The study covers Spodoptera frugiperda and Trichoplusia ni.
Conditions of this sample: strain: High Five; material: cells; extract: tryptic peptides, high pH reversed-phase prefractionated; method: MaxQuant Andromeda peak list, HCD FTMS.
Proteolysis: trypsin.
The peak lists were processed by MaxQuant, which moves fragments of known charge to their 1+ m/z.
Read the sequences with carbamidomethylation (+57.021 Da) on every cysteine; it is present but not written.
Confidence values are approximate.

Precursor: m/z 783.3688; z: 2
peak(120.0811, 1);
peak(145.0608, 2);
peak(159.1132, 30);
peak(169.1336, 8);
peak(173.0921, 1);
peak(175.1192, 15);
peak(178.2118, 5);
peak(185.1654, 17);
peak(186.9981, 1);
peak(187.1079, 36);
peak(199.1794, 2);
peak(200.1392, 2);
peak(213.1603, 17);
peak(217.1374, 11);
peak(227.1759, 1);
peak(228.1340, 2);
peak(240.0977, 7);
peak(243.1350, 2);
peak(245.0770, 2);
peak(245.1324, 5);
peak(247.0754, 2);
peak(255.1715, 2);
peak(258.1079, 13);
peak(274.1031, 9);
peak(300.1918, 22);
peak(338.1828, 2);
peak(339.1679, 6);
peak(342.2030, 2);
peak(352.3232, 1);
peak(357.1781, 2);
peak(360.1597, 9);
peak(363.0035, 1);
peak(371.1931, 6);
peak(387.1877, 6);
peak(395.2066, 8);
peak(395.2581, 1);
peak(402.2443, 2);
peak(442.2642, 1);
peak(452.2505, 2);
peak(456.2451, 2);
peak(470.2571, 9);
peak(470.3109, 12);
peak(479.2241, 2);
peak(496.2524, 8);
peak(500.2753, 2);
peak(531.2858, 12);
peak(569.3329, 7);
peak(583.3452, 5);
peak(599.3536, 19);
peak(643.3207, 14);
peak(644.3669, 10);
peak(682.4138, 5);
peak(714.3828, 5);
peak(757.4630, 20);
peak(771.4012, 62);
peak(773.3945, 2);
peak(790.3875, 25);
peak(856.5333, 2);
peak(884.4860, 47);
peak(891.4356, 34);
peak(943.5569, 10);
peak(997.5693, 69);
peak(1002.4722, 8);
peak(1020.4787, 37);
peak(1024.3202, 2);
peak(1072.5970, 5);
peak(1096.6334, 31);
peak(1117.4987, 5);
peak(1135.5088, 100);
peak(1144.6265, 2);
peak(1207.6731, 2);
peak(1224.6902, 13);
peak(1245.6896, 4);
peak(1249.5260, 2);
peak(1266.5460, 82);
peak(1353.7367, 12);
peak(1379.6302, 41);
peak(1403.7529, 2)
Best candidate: SVLMDETFFTGYR 0.99
Modified residues: none
Monoisotopic mass: 1564.7232 Da
Share of listed intensity explained: 54%
Cleavages seen: 11 of 12
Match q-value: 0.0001
Order not fixed by the main ion series: S1-V2
Explained peaks: 120.0811 [F immonium], 159.1132 [a2], 175.1192 [y1], 185.1654 [internal-VL-CO], 187.1079 [b2], 213.1603 [internal-VL], 217.1374 [internal-LM-CO], 245.0770 [internal-DE], 245.1324 [internal-LM], 247.0754 [internal-MD], 300.1918 [b3], 338.1828 [y2], 360.1597 [internal-LMD], 387.1877 [y6-NH3 2+], 395.2066 [y3], 479.2241 [y4-NH3], 496.2524 [y4], 643.3207 [y5], 790.3875 [y6], 891.4356 [y7], 1002.4722 [y8-H2O], 1020.4787 [y8], 1117.4987 [y9-H2O], 1135.5088 [y9], 1249.5260 [y10-NH3], 1266.5460 [y10], 1379.6302 [y11]